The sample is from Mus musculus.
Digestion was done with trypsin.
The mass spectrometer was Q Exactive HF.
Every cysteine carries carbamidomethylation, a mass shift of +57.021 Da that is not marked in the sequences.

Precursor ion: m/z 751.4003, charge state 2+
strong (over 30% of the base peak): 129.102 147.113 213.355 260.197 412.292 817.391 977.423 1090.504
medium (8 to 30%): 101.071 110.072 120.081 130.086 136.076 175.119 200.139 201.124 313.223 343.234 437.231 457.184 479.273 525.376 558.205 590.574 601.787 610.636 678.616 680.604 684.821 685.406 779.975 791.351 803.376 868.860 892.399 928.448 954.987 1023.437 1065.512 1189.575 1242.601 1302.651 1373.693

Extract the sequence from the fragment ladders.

The neutral mass is 1500.786 Da for the 2+ precursor at m/z 751.4003.

y-ion series, C-terminus onward, starting at 19.018 (water plus a proton):
y1 147.113: +128.095 = K
y2 260.197: +113.084 = L/I
y 817.391: +557.194 = unidentified residues
y 977.423: +160.032 = C(+57.02)
y 1090.504: +113.081 = L/I
y 1189.575: +99.071 = V
y 1302.651: +113.076 = L/I
y 1373.693: +71.042 = A
Subtracting the last y ion from MH+: 128.10 = K

Stepping through the b ions from the N-terminus, beginning from a proton (1.007):
b2 200.139: +199.132 = maybe A + K; order not shown
b3 313.223: +113.084 = L/I
b4 412.292: +99.069 = V
b5 525.376: +113.084 = L/I
b6 685.406: +160.030 = C(+57.02)
b 1242.601: +557.195 = unidentified residues
How far from the last b ion to MH+ minus water? 241.18 = maybe K + L/I; order not shown

Partial sequence: KALVLC[gap 557.195]LK. Each L may be isoleucine.

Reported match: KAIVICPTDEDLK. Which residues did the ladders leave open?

557.195: PTDED, 557.197 by calculation
Its calculated mass is 1500.786 Da, and the precursor gives 1500.786.

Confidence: 0.99
Assignments:
y1-H2O 129.102
y1-NH3 130.086
y1 147.113
b2 200.139
y2 260.197
b3 313.223
b4 412.292
b5 525.376
int PTDED 558.205
b6 685.406
y7 817.391
y8 977.423
y9 1090.504
y10 1189.575
b11 1242.601
y11 1302.651
y12 1373.693